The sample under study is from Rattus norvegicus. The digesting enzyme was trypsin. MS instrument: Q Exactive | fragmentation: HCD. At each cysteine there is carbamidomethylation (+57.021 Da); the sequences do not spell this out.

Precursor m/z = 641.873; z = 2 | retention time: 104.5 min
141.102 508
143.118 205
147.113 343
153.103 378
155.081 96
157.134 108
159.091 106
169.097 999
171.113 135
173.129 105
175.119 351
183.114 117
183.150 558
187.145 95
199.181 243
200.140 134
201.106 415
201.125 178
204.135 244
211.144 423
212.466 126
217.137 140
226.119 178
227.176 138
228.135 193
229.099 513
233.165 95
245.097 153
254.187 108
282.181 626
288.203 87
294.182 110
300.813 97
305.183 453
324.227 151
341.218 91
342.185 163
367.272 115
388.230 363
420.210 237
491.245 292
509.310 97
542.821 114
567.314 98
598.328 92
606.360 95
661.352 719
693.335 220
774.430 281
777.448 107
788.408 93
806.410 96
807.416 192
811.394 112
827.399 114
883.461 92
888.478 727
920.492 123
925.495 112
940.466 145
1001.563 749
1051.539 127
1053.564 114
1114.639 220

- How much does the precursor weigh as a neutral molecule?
  The calculation (m/z − 1.00728) × 2 returns 1281.731 Da.

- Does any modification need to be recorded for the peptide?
  The answer is no.

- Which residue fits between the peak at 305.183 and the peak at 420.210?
  A residue mass of 115.027, that of aspartate (D), matches the observed gap of 115.027.

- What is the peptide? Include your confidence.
  1. APIINIGIADTGK (near certain)

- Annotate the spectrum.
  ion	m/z
a2	141.102
internal IG-CO	143.118
y1	147.113
b2	169.097
internal IG	171.113
internal PI-CO	183.150
internal II-CO	199.181
internal IN-CO	200.140
y2	204.135
internal PI	211.144
internal II	227.176
internal IN	228.135
a3	254.187
b3	282.181
y3	305.183
internal PII	324.227
internal IIN	341.218
y4	420.210
y5	491.245
b5	509.310
y12++	606.360
y7	661.352
y8	774.430
y9	888.478
y10	1001.563
y11	1114.639

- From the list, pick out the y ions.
  y1, y2, y3, y4, y5, y7, y8, y9, y10, y11 and y12.

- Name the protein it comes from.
  Transducin beta-like protein 2 (Tbl2, A6J0E6), residues 185 to 197.

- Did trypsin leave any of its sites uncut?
  No missed sites.

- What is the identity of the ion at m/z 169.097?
  Peak at m/z 169.097, assigned b2: the first 2 residues (AP), charge 1+.